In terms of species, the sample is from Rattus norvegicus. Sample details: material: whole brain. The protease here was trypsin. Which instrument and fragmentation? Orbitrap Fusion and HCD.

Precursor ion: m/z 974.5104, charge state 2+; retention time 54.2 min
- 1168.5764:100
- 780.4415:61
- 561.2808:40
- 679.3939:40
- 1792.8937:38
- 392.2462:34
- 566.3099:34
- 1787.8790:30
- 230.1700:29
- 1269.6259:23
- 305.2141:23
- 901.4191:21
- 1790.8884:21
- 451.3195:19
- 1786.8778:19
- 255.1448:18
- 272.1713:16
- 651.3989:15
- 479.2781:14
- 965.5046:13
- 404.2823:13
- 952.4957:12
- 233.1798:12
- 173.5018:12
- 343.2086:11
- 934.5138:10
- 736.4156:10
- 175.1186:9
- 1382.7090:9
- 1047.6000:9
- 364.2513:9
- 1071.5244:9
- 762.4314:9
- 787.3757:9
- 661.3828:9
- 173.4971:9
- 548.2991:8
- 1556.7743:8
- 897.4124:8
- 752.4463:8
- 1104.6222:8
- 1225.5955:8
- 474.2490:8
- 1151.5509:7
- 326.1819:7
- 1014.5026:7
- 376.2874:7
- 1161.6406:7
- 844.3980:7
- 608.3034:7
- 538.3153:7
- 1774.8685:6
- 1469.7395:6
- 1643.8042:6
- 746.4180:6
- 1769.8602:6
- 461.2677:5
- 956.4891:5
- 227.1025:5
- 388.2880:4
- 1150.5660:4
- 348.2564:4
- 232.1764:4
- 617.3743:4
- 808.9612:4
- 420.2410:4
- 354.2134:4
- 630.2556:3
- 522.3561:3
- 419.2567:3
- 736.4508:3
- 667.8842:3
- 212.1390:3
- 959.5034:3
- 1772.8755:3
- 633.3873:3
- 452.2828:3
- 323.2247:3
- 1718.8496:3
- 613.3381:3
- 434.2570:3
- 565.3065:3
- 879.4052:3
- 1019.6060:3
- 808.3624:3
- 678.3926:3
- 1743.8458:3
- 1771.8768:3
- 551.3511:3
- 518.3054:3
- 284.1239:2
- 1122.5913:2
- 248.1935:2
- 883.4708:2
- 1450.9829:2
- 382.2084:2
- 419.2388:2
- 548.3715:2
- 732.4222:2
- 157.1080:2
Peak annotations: y1 = 175.12, y2 = 272.17, y3 = 343.21, y4 = 474.25, y5 = 561.28, y7 = 787.38, y8 = 844.40, y9 = 901.42, y10 = 1014.50, y11 = 1071.52, y12 = 1168.58, y13 = 1269.63, y14 = 1382.71, y15 = 1469.74, y16 = 1556.77, b1 = 392.25, b2 = 479.28, b3 = 566.31, b4 = 679.39, b5 = 780.44, b7 = 934.51, b8 = 1047.60, b9 = 1104.62, b10 = 1161.64, y1-H2O = 157.11, y2-NH3 = 255.14, y3-NH3 = 326.18, y12-H2O = 1150.57, y12-NH3 = 1151.55, b2-H2O = 461.27, b3-H2O = 548.30, b4-H2O = 661.38, b5-H2O = 762.43, a1 = 364.25, a3 = 538.32, a4 = 651.40, a5 = 752.45, a8 = 1019.61, precursor-H2O++ = 965.50, int. PE = 227.10, int. GPE = 284.12, int. PGLGG = 382.21, tag ion = 305.21
Sequence: (tmtpro)-SSSLTPGLGGPESMAPR
Match confidence: 0.99
Mods: a TMTpro tag on the N-terminus; Formula: C76[13C]7H139N21[15N]2O28S; Theoretical neutral mass: 1947.0056 Da; Share of listed intensity explained: 63%; Backbone bonds with an ion: 15 of 16; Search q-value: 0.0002; Organism: Rattus norvegicus; Neutral mass: 1947.006 Da